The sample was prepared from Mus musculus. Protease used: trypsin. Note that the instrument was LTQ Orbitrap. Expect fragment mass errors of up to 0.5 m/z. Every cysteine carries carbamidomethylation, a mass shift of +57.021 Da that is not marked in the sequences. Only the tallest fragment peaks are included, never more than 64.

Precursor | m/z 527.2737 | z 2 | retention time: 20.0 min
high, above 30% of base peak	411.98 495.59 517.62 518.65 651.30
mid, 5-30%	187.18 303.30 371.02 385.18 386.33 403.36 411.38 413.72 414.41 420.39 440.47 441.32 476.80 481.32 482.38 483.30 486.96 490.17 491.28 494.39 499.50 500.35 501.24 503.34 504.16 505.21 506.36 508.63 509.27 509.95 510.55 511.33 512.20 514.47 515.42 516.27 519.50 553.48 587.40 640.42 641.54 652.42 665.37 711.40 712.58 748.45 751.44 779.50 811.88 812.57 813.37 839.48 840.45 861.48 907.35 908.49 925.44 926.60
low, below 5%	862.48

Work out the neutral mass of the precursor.
Take the m/z, subtract 1.00728, multiply what remains by 2, and you get 1052.533 Da.

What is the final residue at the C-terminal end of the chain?
Lysine, i.e. K.

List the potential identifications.
KLM[Oxidation]FDQQK
Assignment confidence: high

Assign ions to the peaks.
[(385.18, "y3-H2O"), (403.36, "y3"), (501.24, "y4-NH3"), (518.65, "precursor-H2O²⁺"), (651.30, "b5"), (652.42, "b5+i"), (665.37, "y5"), (751.44, "a6"), (779.50, "b6"), (812.57, "y6"), (813.37, "y6+i"), (907.35, "b7"), (925.44, "y7"), (926.60, "y7+i")]